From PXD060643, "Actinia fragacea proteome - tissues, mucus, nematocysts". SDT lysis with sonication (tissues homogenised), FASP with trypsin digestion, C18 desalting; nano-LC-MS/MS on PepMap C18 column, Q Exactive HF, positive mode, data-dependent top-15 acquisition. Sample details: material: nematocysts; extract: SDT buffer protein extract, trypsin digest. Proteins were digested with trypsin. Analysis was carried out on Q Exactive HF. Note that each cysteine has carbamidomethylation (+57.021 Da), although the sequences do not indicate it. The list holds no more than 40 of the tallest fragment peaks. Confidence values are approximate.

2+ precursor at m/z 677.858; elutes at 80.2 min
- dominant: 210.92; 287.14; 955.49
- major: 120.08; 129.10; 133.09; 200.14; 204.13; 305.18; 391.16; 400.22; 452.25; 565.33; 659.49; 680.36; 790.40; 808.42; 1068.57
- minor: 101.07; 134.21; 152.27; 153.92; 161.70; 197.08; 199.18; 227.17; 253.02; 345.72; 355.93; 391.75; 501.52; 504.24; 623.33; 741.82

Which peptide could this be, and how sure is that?
(+42.01)-MLLFQDIFTGK 0.99

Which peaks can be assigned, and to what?
204.13  y2
305.18  y3
452.25  y4
565.33  y5
680.36  y6
808.42  y7
955.49  y8
1068.57  y9
287.14  b2
400.22  b3
129.10  y1-H2O
790.40  y7-H2O
199.18  int. LL-CO
227.17  int. LL
391.16  int. FQD
504.24  int. LFQD
101.07  Q immonium
120.08  F immonium

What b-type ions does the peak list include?
b2 and b3.

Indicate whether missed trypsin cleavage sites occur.
Zero missed sites.

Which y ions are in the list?
y2, y3, y4, y5, y6, y7, y8 and y9.

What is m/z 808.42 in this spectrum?
The peak at m/z 808.42 is the ion y7, which here means the last 7 residues (QDIFTGK), charge 1+.